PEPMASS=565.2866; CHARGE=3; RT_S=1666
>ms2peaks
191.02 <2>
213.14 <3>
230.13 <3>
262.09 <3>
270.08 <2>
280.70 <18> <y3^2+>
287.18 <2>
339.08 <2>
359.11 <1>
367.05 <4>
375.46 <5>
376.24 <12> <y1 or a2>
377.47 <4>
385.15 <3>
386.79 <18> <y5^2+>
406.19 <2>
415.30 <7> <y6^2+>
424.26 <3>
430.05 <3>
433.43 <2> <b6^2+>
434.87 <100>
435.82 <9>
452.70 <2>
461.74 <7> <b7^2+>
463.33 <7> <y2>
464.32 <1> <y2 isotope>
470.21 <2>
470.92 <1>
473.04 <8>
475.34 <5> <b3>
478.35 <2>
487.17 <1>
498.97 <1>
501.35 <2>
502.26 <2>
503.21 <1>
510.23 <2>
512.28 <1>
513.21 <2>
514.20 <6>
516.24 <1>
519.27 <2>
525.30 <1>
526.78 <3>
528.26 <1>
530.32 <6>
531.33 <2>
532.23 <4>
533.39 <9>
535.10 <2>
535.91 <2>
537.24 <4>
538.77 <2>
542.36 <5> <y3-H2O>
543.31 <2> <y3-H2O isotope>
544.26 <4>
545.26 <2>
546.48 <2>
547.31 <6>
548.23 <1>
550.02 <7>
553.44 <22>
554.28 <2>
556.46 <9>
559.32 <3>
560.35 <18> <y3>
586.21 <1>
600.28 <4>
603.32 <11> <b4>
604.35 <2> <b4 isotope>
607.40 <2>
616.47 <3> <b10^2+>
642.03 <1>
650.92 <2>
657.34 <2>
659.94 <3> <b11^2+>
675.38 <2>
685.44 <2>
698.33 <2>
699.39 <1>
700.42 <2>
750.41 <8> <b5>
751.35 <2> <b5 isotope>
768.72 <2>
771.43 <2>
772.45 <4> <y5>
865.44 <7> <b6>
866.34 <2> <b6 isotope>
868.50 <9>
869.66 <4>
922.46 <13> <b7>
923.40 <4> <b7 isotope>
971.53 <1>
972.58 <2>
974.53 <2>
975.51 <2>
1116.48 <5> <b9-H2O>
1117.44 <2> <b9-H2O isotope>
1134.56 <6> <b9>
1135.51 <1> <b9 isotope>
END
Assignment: [+229.1629]-SSAQM[+15.9949]DGPDPSK[+229.1629]
P(correct): 99%
PTMs: a TMT 6/10/11-plex tag on the N-terminus, oxidation on M5 and a TMT 6/10/11-plex tag on K12; Elemental formula: C64[13C]8H118N16[15N]2O26S; Calculated monoisotopic mass: 1692.8394 Da; Mass error: -0.9 ppm; Explained intensity: 35%; Protein: Nicotinamide/nicotinic acid mononucleotide adenylyltransferase 3 (Nmnat3, Q99JR6); Position in protein: 107-118; Neutral mass: 1692.838 Da; Stretches of unproven order: S1-A3, P8-D9

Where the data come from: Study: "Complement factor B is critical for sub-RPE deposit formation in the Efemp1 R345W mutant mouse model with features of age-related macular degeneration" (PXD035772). The sample under study is from Mus musculus. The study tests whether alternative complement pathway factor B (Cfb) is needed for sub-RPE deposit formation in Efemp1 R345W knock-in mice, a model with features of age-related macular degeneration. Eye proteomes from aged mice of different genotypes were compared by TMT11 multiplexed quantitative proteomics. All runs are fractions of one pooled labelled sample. Cleavage enzyme: trypsin. MS/MS on Orbitrap Fusion Lumos, fragmentation by CID. MS2 resolution: low (0.5 m/z tolerance).